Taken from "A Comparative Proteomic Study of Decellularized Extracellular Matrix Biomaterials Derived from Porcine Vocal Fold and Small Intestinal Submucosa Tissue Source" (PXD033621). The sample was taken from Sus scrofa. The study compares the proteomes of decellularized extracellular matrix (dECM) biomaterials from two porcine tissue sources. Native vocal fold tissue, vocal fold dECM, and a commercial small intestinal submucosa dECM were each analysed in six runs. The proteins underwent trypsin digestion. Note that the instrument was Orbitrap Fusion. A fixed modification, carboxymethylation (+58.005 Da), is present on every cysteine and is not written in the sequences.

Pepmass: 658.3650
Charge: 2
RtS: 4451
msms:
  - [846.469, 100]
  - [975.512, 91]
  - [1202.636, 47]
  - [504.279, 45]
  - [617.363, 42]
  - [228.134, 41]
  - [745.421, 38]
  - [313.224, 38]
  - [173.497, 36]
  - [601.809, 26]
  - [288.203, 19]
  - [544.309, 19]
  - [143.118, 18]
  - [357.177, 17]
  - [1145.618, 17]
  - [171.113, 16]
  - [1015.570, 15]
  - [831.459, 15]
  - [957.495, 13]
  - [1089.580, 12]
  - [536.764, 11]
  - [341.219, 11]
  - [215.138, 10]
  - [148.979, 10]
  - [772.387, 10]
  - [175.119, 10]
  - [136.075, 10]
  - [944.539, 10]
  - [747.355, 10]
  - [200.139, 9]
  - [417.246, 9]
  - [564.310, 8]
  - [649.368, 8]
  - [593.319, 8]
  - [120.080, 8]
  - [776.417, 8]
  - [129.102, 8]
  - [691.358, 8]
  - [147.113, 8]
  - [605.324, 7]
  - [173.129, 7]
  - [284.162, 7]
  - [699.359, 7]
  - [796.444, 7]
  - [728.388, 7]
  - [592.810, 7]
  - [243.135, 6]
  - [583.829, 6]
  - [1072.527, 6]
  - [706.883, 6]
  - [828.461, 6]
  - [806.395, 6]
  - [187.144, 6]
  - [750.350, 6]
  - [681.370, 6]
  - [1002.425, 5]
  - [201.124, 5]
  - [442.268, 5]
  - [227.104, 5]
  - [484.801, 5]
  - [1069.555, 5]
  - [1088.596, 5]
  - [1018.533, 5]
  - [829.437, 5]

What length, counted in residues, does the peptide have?
It contains 12 residues.

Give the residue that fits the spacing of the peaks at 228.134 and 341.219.
The residue mass of leucine or isoleucine (L/I) is 113.084, which matches the gap of 113.085.

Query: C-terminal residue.
R, arginine.

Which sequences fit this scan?
IGGLETQLSELR
P(correct): 0.99
Alternatives: none

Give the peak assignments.
mz,ion
175.119,y1
288.203,y2
417.246,y3
504.279,y4
617.363,y5
745.421,y6
846.469,y7
975.512,y8
1088.596,y9
1145.618,y10
1202.636,y11
171.113,b2
228.134,b3
341.219,b4
728.388,y6-NH3
828.461,y7-H2O
829.437,y7-NH3
957.495,y8-H2O
564.310,y10-H2O^2
143.118,a2
200.139,a3
313.224,a4
173.129,int LS-CO
201.124,int LS
215.138,int LE-CO
243.135,int LE
357.177,int GGLE

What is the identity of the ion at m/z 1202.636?
The peak at m/z 1202.636 belongs to y11, i.e. the last 11 residues (GGLETQLSELR), charge 1+.

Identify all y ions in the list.
y1, y2, y3, y4, y5, y6, y7, y8, y9, y10 and y11.